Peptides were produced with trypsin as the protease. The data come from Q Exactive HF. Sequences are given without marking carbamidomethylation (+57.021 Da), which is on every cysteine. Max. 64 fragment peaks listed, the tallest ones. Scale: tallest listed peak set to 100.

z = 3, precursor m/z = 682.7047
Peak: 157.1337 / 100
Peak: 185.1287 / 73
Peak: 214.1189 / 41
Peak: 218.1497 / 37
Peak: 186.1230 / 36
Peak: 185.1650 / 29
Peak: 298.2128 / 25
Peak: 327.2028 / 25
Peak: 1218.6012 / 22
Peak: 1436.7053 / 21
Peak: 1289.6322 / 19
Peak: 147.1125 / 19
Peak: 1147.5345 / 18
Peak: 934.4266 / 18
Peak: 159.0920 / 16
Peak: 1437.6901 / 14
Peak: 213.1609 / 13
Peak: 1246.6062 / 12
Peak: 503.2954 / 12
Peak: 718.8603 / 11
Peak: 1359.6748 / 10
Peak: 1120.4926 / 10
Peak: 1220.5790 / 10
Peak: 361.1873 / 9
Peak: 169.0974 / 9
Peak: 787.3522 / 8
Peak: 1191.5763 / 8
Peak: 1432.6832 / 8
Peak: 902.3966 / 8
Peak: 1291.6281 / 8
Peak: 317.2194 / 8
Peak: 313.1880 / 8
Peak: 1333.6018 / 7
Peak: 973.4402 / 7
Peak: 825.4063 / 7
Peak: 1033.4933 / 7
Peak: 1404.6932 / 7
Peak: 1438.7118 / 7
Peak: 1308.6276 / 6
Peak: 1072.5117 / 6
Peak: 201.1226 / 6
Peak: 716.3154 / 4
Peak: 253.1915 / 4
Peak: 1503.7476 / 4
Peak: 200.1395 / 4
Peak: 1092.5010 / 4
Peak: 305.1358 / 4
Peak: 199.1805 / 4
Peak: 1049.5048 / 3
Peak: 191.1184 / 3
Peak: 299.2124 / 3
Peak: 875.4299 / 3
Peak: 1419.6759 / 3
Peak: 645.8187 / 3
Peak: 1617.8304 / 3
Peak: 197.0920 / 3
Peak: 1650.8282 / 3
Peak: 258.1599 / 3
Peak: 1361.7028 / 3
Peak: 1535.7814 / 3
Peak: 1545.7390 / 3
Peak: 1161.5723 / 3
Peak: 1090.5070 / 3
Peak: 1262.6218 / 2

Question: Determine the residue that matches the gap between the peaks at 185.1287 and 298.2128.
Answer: The difference is 113.0841, which corresponds to leucine or isoleucine (L/I), residue mass 113.0841.

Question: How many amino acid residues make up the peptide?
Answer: Peptide length = 18 residues.

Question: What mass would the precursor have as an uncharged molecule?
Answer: 2045.092 Da; that is (m/z − 1.00728) times 3.

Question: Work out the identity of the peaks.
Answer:
147.1125	y1 +K
218.1497	y2 +A
317.2194	y3 +V
503.2954	y4 +W
1161.5723	y9
1218.6012	y10 +G
1289.6322	y11 +A
1436.7053	y12 +F
718.8603	y12²⁺
1535.7814	y13 +V
825.4063	y14²⁺ +N
185.1287	b2 +AI
298.2128	b3 +L
200.1395	y2-H2O
201.1226	y2-NH3
1419.6759	y12-NH3
157.1337	a2
185.1650	int. LV-CO
186.1230	int. VN-CO
213.1609	int. LV
214.1189	int. VN
313.1880	int. VNV
327.2028	int. LVN
361.1873	int. NVF
159.0920	Imm-W

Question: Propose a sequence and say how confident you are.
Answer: AILVNVFAGINRCDWVAK (0.99)

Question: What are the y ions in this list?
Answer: y1, y2, y3, y4, y9, y10, y11, y12, y13 and y14.

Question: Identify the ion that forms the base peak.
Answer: The ion a2 gives the peak at m/z 157.1337; it corresponds to the first 2 residues (AI), charge 1+, minus CO.

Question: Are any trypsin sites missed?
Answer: 1, located after R12.

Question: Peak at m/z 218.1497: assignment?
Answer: m/z 218.1497 corresponds to y2, i.e. the last 2 residues (AK), charge 1+.